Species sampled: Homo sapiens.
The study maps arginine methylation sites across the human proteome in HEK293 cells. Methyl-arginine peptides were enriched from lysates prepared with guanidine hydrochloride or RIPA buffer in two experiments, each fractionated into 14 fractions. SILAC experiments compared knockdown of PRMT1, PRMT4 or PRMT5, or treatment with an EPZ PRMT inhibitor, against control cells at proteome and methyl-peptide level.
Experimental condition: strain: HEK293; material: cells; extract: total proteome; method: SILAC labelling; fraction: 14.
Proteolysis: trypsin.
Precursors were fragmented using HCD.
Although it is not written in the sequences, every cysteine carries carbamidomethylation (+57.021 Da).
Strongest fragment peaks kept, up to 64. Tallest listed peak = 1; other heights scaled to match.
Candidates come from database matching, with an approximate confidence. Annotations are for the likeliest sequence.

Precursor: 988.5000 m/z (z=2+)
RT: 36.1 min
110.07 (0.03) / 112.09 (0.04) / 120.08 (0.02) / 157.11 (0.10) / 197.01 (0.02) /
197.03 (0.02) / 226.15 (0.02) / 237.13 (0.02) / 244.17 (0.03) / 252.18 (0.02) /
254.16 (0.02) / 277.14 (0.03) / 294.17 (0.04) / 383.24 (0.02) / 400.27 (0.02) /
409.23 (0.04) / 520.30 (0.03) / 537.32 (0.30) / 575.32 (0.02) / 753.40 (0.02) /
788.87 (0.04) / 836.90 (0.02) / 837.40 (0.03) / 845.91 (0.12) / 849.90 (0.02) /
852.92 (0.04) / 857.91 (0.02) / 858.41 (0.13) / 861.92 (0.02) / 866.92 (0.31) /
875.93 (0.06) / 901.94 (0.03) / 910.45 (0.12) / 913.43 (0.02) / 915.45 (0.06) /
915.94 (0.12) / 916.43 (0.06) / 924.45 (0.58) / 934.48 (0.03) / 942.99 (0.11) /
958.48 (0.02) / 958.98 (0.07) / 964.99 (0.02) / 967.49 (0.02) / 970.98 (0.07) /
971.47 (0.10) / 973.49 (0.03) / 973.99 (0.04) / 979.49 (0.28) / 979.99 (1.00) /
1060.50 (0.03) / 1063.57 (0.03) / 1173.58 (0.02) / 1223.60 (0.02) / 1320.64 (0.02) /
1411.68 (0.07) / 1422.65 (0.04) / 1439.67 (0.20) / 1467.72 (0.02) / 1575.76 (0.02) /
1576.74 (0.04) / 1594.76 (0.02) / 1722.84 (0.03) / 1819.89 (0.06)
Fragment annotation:
| m/z | ion |
|---|---|
| 244.17 | y2 +PK |
| 400.27 | y3 +R |
| 537.32 | y4 +H |
| 753.40 | y6 +SE |
| 913.43 | y7 +C |
| 1060.50 | y8 +F |
| 1173.58 | y9 +L |
| 1320.64 | y10 +F |
| 1467.72 | y11 +F |
| 1722.84 | y14 +PSA |
| 861.92 | y14++ |
| 1819.89 | y15 +P |
| 910.45 | y15++ |
| 254.16 | b2 +RP |
| 1063.57 | b9 |
| 1223.60 | b10 +C |
| 1439.67 | b12 +SE |
| 1576.74 | b13 +H |
| 788.87 | b13++ |
| 866.92 | b14++ +R |
| 915.45 | b15++ +P |
| 226.15 | y2-H2O |
| 383.24 | y3-NH3 |
| 520.30 | y4-NH3 |
| 852.92 | y14-H2O++ |
| 901.94 | y15-NH3++ |
| 237.13 | b2-NH3 |
| 1422.65 | b12-NH3 |
| 857.91 | b14-H2O++ |
| 858.41 | b14-NH3++ |
| 1411.68 | a12 |
| 979.49 | precursor-H2O++ |
| 979.99 | precursor-NH3++ |
| 294.17 | int. HR |
| 110.07 | imm H |
| 112.09 | imm R-NH3 |
| 120.08 | imm F |
| 915.94 | b15++ iso1 |
Best hit: RPPSAFFLFCSEHRPK (prob. 99%)
Mass error: -1.6 ppm; Taxon: Homo sapiens